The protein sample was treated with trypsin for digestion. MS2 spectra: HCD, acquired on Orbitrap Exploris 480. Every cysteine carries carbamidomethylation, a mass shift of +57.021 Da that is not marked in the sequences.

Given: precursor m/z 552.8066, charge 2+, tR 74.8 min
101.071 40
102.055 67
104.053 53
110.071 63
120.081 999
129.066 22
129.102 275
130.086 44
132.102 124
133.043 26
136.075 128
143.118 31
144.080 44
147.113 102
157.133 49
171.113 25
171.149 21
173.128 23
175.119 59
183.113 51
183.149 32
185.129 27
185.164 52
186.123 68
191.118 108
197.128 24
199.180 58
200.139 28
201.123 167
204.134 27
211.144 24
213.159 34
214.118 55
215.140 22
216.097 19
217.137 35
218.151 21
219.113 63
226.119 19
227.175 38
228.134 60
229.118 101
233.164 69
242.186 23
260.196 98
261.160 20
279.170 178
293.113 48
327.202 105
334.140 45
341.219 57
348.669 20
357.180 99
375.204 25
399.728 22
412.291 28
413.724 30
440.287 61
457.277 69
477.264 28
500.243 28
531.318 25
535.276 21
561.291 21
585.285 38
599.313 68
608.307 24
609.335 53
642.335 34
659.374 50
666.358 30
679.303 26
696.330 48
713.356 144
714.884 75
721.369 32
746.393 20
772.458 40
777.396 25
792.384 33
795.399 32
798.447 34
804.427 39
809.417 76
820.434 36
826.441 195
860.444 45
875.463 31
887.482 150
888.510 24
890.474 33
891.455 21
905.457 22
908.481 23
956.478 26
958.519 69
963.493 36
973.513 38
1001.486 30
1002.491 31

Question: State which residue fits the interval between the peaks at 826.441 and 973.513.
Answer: The step is 147.072; phenylalanine (F) has residue mass 147.068 and matches it.

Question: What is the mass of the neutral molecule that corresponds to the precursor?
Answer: The calculation (m/z − 1.00728) × 2 returns 1103.599 Da.

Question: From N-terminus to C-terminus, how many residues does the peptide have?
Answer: Residues: 10.

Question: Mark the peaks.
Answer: 132.102 y1, 279.170 y2, 500.243 b5, 599.313 b6, 713.356 b7, 357.180 b7++, 826.441 b8, 413.724 b8++, 973.513 b9, 261.160 y2-H2O, 696.330 b7-NH3, 348.669 b7-NH3++, 809.417 b8-NH3, 956.478 b9-NH3, 798.447 a8, 327.202 internal VNL, 375.204 internal NLF, 120.081 imm. F

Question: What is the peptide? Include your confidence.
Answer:
- ADKANVNLFI	near certain
Further peaks fit a co-eluting peptide: FADLQEALAK (2+), giving 147.113 y1, 218.151 y2, 219.113 b2, 334.140 b3, 659.374 y6, 772.458 y7, 887.482 y8, 958.519 y9